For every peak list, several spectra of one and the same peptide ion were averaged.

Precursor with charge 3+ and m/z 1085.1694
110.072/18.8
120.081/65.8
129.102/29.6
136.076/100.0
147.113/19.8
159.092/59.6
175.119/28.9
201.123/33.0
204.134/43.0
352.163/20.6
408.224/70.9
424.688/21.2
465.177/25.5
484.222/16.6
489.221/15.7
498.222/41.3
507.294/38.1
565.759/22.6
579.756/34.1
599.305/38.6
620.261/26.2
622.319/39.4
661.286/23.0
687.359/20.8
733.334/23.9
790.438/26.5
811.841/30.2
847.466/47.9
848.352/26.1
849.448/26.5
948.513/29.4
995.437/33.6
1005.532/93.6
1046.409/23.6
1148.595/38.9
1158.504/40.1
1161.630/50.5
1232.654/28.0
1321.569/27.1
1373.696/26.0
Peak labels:
y1+	147.113
y2+	204.134
y4+	408.224
y5+	507.294
y6+	622.319
b3+	352.163
b4+	489.221
b5+	620.261
b7++	424.688
b8+	995.437
b8++	498.222
b9+	1158.504
b9++	579.756
b10+	1321.569
b10++	661.286
b12++	811.841
y1-H2O+	129.102
int IS	201.123
int YWD	465.177
Imm-H	110.072
Imm-F	120.081
Imm-Y	136.076
Imm-W	159.092
Possible peptides:
  HDVHMIDFYYWDISGPGAGLEN[Deamidated]IDVGFGK [very strong, 99%]
Modifications: deamidation on N22 | Calculated mass: 3252.4863 Da | Matched intensity: 60% | Protein match: Maltoporin (lamB, P02943) | Location: 135-163 | Order taken from the database: H1-V3, I6-D7, W11-D12, I13-I23, G26-F27

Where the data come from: Sampled organism(s): Escherichia coli. Dissociation method: HCD.